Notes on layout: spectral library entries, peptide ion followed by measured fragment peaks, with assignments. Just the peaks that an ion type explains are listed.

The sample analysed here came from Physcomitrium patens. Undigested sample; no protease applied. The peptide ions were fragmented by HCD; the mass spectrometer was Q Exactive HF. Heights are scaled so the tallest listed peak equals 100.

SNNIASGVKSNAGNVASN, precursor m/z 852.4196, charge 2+
202.082	69	b2
203.066	23	y2-NH3
220.093	59	y2
258.145	9	int. VAS
273.120	22	y3-H2O
288.131	11	a3
291.130	41	y3
299.099	9	b3-NH3
316.126	95	b3
342.177	15	int. NNI
401.215	49	a4
412.184	14	b4-NH3
429.210	74	b4
483.221	24	b5-NH3
500.248	30	b5
543.252	9	y6-H2O
587.280	16	b6
649.314	22	b14-NH3 2+
657.825	44	b14 2+
698.350	20	b15-H2O 2+
698.849	24	b15-NH3 2+
707.359	65	b15 2+
715.375	11	a8
725.359	14	b8-H2O
734.366	15	b16-NH3 2+
743.375	35	b8
777.386	9	b17-H2O 2+
833.376	11	y9
944.441	10	y10-NH3
958.502	14	b10
961.470	32	y10
1072.539	32	b11
1117.559	23	y12
1143.574	33	b12
1186.573	10	y13-H2O
1187.567	19	y13-NH3
1200.600	18	b13
1204.591	61	y13
1258.606	34	y14-NH3
1275.629	100	y14
1297.617	12	b14-NH3
1314.639	42	b14
1396.688	12	b15-NH3
1413.708	51	b15
1467.714	11	b16-NH3
1484.745	21	b16
Confidence in the match: 99%

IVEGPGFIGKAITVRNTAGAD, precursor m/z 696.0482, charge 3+
171.113	12	int. IG
185.165	56	a2
201.124	3	int. TV
205.082	3	y2
213.160	34	b2
229.119	4	int. VE
230.114	4	int. TAG
261.159	3	int. FI
302.150	3	int. PGF
342.203	4	b3
399.224	3	b4
637.348	3	y13 2+
693.893	4	y14 2+
704.334	2	y7
787.416	7	y16-NH3 2+
803.398	5	y8
835.456	7	y17-H2O 2+
844.461	26	y17 2+
872.971	38	y18 2+
904.449	15	y9
913.026	3	b18 2+
928.487	33	y19-H2O 2+
937.493	100	y19 2+
941.529	7	b19 2+
977.044	5	b20 2+
978.515	2	y20-NH3 2+
987.025	23	y20 2+
1017.530	7	y10
1069.603	5	b11
1088.568	13	y11
1273.685	12	y13
1386.770	8	y14
Confidence in the match: 99%

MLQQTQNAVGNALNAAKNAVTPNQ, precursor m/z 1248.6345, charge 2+
199.108	4	int. TP
212.103	21	int. PN
217.137	2	a2
230.113	2	int. QT
244.093	5	y2-NH3
245.132	2	b2
257.125	5	int. QQ
261.120	14	y2
313.151	2	int. TPN
340.162	4	y3-H2O
341.146	16	y3-NH3
358.173	100	y3
373.191	8	b3
442.194	3	y4-NH3
459.221	54	y4
501.250	6	b4
584.288	4	b5-H2O
602.298	6	b5
629.325	2	y6
712.346	4	b6-H2O
730.358	3	b6
743.369	3	y7
827.373	4	b7-NH3
844.399	5	b7
854.441	2	y8-NH3
871.464	11	y8
897.426	3	b8-H2O
898.410	7	b8-NH3
915.437	15	b8
942.502	8	y9
961.484	3	b19-NH3 2+
969.995	4	b19 2+
996.497	5	b9-H2O
997.480	7	b9-NH3
1013.537	7	y10
1014.509	11	b9
1019.524	2	b20 2+
1061.046	2	b21-H2O 2+
1071.529	2	b10
1109.570	2	y11-H2O
1110.552	2	y11-NH3
1127.581	13	y11
1185.567	3	b11
1240.660	8	y12
1256.605	8	b12
1311.703	7	y13
1352.674	3	b13-NH3
1369.690	3	b13
1425.744	5	y14
1482.766	32	y15
1554.767	3	b15
1564.802	2	y16-NH3
1581.834	12	y16
1608.779	2	b16-NH3
1625.799	3	b16
1652.870	7	y17
1749.894	2	y18-NH3
1766.914	8	y18
1867.945	2	b18
1877.946	3	y19-NH3
1894.964	5	y19
1921.959	2	b19-NH3
1938.979	5	b19
1996.021	3	y20
Confidence in the match: 99%

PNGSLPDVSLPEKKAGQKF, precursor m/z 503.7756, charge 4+
166.086	3	y1
173.128	13	int. SL-CO
185.092	3	int. PD-CO
187.107	4	int. VS
199.107	3	int. PE-CO
201.123	4	int. SL
212.103	7	b2
213.087	19	int. PD
227.102	7	int. PE
240.135	3	y4 2+
269.125	10	b3
284.124	4	int. DVS-H2O
294.181	4	y2
302.135	4	int. DVS
338.146	5	b4-H2O
339.130	4	b4-NH3
344.867	3	y9 3+
345.201	4	y9 3+ iso1
356.157	16	b4
403.747	4	y7 2+
441.245	8	a5
444.595	4	y12 3+
451.230	19	b5-H2O
452.215	6	b5-NH3
469.241	37	b5
479.261	3	y4
507.792	3	y9-H2O 2+
508.285	4	y9-NH3 2+
515.288	28	y14 3+
516.796	100	y9 2+
550.300	5	y5
573.337	11	y10 2+
616.854	43	y11 2+
663.307	3	b7-H2O
666.388	23	y12 2+
678.393	3	y6
681.321	42	b7
714.901	3	y13-H2O 2+
715.399	3	y13-H2O 2+ iso1
723.902	19	y13 2+
772.427	16	y14 2+
780.393	4	b8
806.487	6	y7
849.408	7	b9-H2O
935.534	5	y8
1032.583	24	y9
Confidence in the match: 99%